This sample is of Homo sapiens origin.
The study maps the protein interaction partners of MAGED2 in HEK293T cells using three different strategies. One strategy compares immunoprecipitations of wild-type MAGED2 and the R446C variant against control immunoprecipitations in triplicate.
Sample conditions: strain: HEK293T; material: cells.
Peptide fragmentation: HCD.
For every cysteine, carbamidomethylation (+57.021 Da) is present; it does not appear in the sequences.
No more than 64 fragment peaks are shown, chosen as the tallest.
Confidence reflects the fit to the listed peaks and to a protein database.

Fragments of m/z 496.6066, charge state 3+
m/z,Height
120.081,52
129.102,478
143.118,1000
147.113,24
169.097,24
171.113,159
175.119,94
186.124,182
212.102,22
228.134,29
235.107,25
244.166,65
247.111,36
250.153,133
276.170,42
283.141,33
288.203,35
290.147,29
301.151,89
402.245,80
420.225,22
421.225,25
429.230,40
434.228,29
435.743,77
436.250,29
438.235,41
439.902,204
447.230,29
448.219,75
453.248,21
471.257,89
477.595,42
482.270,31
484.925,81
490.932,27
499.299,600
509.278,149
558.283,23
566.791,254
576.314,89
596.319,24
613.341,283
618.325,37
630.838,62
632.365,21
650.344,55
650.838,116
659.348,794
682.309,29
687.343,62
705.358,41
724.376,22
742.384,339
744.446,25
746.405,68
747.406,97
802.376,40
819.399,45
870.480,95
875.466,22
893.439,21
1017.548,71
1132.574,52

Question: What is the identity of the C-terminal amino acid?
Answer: Arginine, written R.

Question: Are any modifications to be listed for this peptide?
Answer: The answer is no.

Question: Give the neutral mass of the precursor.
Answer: From (m/z − 1.00728) × 3 we get 1486.798 Da.

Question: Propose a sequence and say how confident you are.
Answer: GIGKDFKENPNLR
Estimated confidence: very high, 99%
Alternatives: none found

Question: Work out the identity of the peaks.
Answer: y1 = 175.12, y2 = 288.20, y3 = 402.25, y4 = 499.30, y4++ = 250.15, y5 = 613.34, y6 = 742.38, y7 = 870.48, y7++ = 435.74, y8 = 1017.55, y8++ = 509.28, y9 = 1132.57, y9++ = 566.79, y10++ = 630.84, y11++ = 659.35, y11+++ = 439.90, y12+++ = 477.60, b2 = 171.11, b3 = 228.13, b5 = 471.26, b6 = 618.33, b8 = 875.47, b8++ = 438.24, y4-NH3 = 482.27, y5-NH3 = 596.32, y6-H2O = 724.38, y9-NH3++ = 558.28, y11-H2O++ = 650.34, y11-NH3++ = 650.84, b5-H2O = 453.25, b6-NH3++ = 301.15, b8-H2O++ = 429.23, a2 = 143.12, precursor-NH3+++ = 490.93, internal GK = 186.12, internal NP = 212.10, internal FK = 276.17, internal GKDF = 448.22, imm(F) = 120.08